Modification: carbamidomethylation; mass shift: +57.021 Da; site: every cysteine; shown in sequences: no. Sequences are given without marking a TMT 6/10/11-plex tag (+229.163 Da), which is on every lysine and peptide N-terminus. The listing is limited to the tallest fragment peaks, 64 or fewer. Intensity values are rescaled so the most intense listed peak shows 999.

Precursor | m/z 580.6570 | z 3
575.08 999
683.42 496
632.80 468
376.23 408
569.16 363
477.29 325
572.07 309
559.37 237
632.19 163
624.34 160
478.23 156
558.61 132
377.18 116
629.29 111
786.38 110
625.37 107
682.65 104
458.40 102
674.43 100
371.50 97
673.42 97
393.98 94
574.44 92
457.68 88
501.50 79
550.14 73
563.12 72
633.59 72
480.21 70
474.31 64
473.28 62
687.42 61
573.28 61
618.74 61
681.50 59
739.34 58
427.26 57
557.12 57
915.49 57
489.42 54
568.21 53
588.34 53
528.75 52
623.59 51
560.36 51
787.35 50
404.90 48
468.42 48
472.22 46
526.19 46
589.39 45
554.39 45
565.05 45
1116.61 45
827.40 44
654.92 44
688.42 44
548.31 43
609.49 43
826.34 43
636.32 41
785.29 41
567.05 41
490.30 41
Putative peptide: EINSLQSDFTK, probability 99%
Molecular formula: C71[13C]8H128N16[15N]2O25; Calculated mass: 1738.9507 Da; Matched intensity: 30%; Bonds covered: 8 of 10; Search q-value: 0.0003; Observed mass: 1738.949 Da
Fragment annotation: 632.80 -> b9++; 376.23 -> y1; 477.29 -> y2; 624.34 -> y3; 558.61 -> b8++; 377.18 -> y1 13C; 786.38 -> b5; 673.42 -> b4; 393.98 -> b5++; 457.68 -> b6++; 739.34 -> y4; 787.35 -> b5 13C; 472.22 -> b2; 1116.61 -> b8; 826.34 -> y5

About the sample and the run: Species of origin: Homo sapiens. The digesting enzyme was trypsin. Note that the data were acquired on Orbitrap Fusion with CID fragmentation. Fragments were measured at unit resolution, so match them within 0.5 m/z.